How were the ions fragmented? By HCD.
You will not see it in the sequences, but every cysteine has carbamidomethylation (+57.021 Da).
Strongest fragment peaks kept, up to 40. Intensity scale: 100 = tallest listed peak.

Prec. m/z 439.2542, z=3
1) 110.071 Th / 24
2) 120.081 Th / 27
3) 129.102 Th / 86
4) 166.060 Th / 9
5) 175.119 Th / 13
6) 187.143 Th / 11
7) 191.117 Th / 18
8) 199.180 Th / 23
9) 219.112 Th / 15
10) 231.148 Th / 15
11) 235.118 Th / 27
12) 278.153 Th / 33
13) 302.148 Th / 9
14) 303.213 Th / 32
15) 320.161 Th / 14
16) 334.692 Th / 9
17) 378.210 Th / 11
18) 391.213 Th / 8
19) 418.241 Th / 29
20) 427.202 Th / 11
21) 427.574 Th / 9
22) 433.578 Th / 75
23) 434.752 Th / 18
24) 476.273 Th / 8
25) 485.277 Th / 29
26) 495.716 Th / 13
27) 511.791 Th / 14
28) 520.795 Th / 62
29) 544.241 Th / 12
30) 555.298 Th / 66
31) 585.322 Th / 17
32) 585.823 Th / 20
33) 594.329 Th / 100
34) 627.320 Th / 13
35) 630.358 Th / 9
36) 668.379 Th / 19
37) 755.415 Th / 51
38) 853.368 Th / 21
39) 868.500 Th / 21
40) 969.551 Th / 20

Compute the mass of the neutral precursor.
Subtract 1.00728 from the m/z and multiply the result by 3: 1314.741 Da.

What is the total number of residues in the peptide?
A total of 11 residues.

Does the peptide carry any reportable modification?
No, none.

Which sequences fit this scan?
1) KFATLSLHDRK (0.99)

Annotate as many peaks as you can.
110.071 (immonium H), 120.081 (immonium F), 129.102 (y1-H2O), 191.117 (int FA-CO), 219.112 (int FA), 278.153 (y4^2), 302.148 (int FAT-H2O), 303.213 (y2), 320.161 (int FAT), 334.692 (y5^2), 378.210 (y6^2), 418.241 (y3), 433.578 (precursor-NH3^3), 434.752 (y7^2), 476.273 (y8-H2O^2), 485.277 (y8^2), 511.791 (y9-H2O^2), 520.795 (y9^2), 555.298 (y4), 585.322 (b10^2), 585.823 (b10^2 iso1), 594.329 (y10^2), 630.358 (b6-H2O), 668.379 (y5), 755.415 (y6), 868.500 (y7), 969.551 (y8)

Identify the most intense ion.
m/z 594.329 represents y10^2, namely the last 10 residues (FATLSLHDRK), charge 2+.